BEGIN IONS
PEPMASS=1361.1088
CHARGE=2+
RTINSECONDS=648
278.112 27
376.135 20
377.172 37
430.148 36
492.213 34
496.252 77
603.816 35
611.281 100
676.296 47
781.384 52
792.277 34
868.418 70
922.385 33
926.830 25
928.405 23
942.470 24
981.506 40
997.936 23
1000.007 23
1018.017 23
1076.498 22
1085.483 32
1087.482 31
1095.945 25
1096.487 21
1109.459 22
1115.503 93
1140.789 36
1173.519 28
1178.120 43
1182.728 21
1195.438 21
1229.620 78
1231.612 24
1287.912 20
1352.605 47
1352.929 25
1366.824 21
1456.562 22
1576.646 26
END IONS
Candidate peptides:
* GYVGDPSDEYYM(+15.99)VTFLSGIDYWK - probable
Theoretical neutral mass: 2720.1992 Da | Explained intensity: 44% | Source protein: Periplasmic binding protein/LacI transcriptional regulator (Cthe_0393, A3DCF2) | Observed mass: 2720.203 Da | Order taken from the database: G1-D5, P6-S7, D8-V13, T14-F15, G18-I19, Y21-K23
Annotated peaks: y3 +YWK at 496.252, y4 +D at 611.281, y6 +GI at 781.384, y7 +S at 868.418, y8 +L at 981.506, y10 +TF at 1229.620, y18²⁺ at 1115.503, b5 at 492.213, b7 +PS at 676.296, p-NH3²⁺ at 1352.605

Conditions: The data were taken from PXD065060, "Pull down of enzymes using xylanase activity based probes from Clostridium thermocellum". The sample analysed here came from Acetivibrio thermocellus DSM 2360. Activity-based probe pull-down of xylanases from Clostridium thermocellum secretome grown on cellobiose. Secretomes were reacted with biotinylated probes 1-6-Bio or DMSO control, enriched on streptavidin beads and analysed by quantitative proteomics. Sample details: strain: DSM 2360; material: secretome; medium: MTC medium with cellobiose. Protease: trypsin. Mass spectrometer used: timsTOF HT.